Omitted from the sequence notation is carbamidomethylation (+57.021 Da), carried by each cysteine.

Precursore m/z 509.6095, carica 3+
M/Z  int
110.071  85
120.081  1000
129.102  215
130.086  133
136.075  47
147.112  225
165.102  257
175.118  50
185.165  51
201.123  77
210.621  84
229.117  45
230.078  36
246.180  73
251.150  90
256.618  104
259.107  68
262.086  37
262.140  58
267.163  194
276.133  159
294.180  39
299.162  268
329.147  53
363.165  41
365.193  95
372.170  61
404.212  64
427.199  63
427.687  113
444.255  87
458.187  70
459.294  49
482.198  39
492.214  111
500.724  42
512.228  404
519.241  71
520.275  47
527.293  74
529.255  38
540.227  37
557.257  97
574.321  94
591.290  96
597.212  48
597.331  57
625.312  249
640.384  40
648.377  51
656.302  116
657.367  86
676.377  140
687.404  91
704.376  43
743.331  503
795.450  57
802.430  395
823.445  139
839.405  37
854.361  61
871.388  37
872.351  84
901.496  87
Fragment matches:
m/z 147.112: y1 +K
m/z 246.180: y2 +V
m/z 459.294: y4 +NV
m/z 574.321: y5 +D
m/z 687.404: y6 +L
m/z 802.430: y7 +D
m/z 901.496: y8 +V
m/z 251.150: b2 +LH
m/z 365.193: b3 +N
m/z 512.228: b4 +M[Oxidation]
m/z 256.618: b4²⁺
m/z 625.312: b5 +I
m/z 839.405: b7 +VD
m/z 129.102: y1-H2O
m/z 130.086: y1-NH3
m/z 329.147: int(DNV)
m/z 458.187: int(DLDN)
m/z 110.071: imm(H)
First choice: LHNM[Oxidation]IVDLDNVVK via the M+1 peak (0.90)
Monoisotopic mass: 1524.7970 Da
Explained intensity: 34%
Neutral mass: 1525.807 Da (M+1 peak)
Order not shown by the fragments: L1-H2, N10-V11

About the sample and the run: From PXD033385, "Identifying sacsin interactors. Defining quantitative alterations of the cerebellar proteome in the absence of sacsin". Organisms in this study: Homo sapiens and Mus musculus. Sample conditions: strain: C57BL/6; material: cerebellum; genotype: Sacs knockout; extract: whole tissue lysate (8 M urea); method: Orbitrap Exploris 480. Protease: trypsin. Peptide fragmentation: HCD.